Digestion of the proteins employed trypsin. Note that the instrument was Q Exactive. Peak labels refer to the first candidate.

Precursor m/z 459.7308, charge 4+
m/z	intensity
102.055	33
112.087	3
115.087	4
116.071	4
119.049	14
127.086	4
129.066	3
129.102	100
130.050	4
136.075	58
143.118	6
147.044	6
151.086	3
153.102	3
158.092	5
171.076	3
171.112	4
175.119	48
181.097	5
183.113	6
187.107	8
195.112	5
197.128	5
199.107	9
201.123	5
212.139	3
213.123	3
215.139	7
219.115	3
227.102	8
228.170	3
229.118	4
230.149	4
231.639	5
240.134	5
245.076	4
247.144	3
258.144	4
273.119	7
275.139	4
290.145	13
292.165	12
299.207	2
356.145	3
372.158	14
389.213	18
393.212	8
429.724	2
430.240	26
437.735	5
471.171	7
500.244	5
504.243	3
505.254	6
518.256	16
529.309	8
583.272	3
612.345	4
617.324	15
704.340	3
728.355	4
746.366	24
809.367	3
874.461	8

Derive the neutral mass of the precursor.
It comes to 1834.894 Da, via (m/z − 1.00728) × 4.

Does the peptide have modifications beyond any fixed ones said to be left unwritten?
No.

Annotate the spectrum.
102.06 is imm(E), 112.09 is imm(R-NH3), 136.08 is imm(Y), 158.09 is y1-NH3, 171.11 is internal-TP-CO, 175.12 is y1, 181.10 is internal-TP-H2O, 195.11 is y3²⁺, 199.11 is internal-TP, 201.12 is internal-EV-CO, 212.14 is internal-KT-H2O, 227.10 is internal-PE, 228.17 is internal-VK, 229.12 is internal-EV, 230.15 is internal-KT, 240.13 is internal-KE-H2O, 245.08 is internal-ED, 258.14 is internal-KE, 273.12 is y2-NH3, 275.14 is b2-NH3, 290.15 is y2, 292.17 is b2, 356.15 is internal-PEE, 389.21 is y3, 393.21 is b3, 437.74 is y7²⁺, 471.17 is internal-PEED, 500.24 is y4-H2O, 518.26 is y4, 617.32 is y5, 728.36 is y6-H2O, 746.37 is y6, 874.46 is y7

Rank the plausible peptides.
#1 YKTPEEDVKEVEVDR (very high, 99%)

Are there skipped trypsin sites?
No cut occurred after K2 and K9, so the count is 2.

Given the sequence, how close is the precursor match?
We calculate m/z 459.7310, so the error is -0.4 ppm.

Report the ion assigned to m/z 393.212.
The peak at m/z 393.212 belongs to b3, i.e. the first 3 residues (YKT), charge 1+.

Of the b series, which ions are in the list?
b2 and b3.